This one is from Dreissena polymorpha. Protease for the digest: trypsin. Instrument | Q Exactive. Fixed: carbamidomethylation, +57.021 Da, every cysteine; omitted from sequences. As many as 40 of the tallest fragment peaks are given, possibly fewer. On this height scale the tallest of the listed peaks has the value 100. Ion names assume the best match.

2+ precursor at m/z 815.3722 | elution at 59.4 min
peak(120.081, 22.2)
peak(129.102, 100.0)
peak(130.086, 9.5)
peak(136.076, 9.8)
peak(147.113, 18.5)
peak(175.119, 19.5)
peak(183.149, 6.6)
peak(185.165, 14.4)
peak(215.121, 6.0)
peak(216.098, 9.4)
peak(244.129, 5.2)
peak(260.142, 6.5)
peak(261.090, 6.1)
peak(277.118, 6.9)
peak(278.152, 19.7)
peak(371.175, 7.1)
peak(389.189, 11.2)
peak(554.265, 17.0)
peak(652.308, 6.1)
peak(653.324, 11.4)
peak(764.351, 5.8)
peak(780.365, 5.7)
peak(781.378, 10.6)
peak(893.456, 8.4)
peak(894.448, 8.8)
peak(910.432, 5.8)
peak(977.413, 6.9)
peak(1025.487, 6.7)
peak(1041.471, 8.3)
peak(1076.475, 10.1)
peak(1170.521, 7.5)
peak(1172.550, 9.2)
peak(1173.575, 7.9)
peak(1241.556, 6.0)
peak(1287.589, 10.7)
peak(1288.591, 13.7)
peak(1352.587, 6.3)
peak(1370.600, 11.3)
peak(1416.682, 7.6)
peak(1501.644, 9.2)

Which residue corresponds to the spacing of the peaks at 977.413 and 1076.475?
The residue mass of valine (V) is 99.068, which matches the gap of 99.062.

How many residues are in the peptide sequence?
13 residues long.

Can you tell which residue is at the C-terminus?
Lysine, K.

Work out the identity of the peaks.
y1 +K 147.113
y2 +M 278.152
y4 +FE 554.265
y5 +V 653.324
y6 +Q 781.378
y7 +E 910.432
y8 +M 1041.471
y9 +E 1170.521
y10 +A 1241.556
y11 +E 1370.600
y12 +M 1501.644
b2 +KM 260.142
b3 +E 389.189
b8 977.413
b9 +V 1076.475
b11 +FE 1352.587
y1-H2O 129.102
y1-NH3 130.086
y6-NH3 764.351
b3-H2O 371.175
int(ME) 261.090
int(FE) 277.118
Imm-F 120.081

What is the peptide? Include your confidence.
  KMEAEMEQVFEMK	0.99

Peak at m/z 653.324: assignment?
m/z 653.324 is assigned as y5, that is, the last 5 residues (VFEMK), charge 1+.